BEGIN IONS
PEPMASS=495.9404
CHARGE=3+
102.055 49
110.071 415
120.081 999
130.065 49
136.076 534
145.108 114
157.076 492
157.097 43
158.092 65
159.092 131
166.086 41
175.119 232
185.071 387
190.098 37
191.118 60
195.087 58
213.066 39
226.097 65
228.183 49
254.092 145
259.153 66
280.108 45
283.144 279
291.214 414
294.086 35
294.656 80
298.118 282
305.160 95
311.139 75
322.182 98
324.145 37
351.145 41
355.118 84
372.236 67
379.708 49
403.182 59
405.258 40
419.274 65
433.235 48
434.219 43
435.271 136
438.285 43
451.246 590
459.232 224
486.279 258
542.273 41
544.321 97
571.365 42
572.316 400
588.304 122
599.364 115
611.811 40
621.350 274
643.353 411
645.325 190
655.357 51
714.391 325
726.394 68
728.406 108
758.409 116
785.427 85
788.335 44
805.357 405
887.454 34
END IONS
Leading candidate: (itraq4)-NLNLEHWLFR, near certain
Mods: an iTRAQ 4-plex tag on the N-terminus
Chemical formula: C67[13C]3H104N19[15N]O16
Calculated mass: 1484.8010 Da
Bonds covered: 8 of 9
Marked peaks:
mz,ion
175.119,y1
435.271,y3
621.350,y4
758.409,y5
379.708,y5 2+
887.454,y6
259.153,b1
372.236,b2
486.279,b3
599.364,b4
728.406,b5
433.235,b6 2+
158.092,y1-NH3
305.160,y2-NH3
571.365,a4
102.055,Imm-E
110.071,Imm-H
120.081,Imm-F
159.092,Imm-W
145.108,tag ion

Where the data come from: Species of origin: Mus musculus. The sample: material: sperm; itraq mix: Cmtm4 knockout and wild type. Digestion of the proteins employed trypsin. Which instrument? Q Exactive.